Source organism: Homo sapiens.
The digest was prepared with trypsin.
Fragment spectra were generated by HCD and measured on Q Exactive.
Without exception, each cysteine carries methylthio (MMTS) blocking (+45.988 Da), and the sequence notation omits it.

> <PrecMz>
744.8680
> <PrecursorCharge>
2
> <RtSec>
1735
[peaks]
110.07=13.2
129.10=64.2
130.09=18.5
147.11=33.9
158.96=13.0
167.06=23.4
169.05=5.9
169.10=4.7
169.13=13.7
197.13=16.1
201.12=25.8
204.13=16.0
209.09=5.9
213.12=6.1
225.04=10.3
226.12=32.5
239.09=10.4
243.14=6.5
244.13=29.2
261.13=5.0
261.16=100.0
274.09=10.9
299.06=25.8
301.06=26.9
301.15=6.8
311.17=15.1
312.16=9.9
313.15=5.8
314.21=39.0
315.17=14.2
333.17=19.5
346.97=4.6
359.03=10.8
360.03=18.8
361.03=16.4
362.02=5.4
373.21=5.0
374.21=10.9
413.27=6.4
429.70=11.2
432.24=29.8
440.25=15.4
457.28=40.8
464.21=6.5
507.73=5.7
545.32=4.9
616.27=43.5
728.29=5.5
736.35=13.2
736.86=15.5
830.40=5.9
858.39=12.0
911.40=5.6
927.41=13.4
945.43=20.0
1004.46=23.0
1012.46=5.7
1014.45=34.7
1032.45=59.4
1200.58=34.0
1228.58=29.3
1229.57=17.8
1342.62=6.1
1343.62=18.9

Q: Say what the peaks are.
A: y1-18 = 129.10, y1-17 = 130.09, y1 = 147.11, int. PV-28 = 169.13, int. PV = 197.13, int. IS = 201.12, y2-18 = 243.14, y2-17 = 244.13, y2 = 261.16, int. PVN = 311.17, b7^2 = 429.70, y4-17 = 440.25, y4 = 457.28, b8-18^2 = 464.21, b9-18^2 = 507.73, b5 = 616.27, b6-17 = 728.29, prec-17^2 = 736.35, prec-17^2 isotope = 736.86, a7 = 830.40, b7 = 858.39, b8-18 = 927.41, b8 = 945.43, a9 = 1004.46, b9-18 = 1014.45, b9 = 1032.45, a11 = 1200.58, b11 = 1228.58, b12 = 1342.62

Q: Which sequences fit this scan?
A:
#1 RSQEDEISSPVNK [99%]

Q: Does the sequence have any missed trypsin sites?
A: Missed after R1; count 1.

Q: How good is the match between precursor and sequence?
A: The calculated m/z is 744.8681, so the error is -0.1 ppm.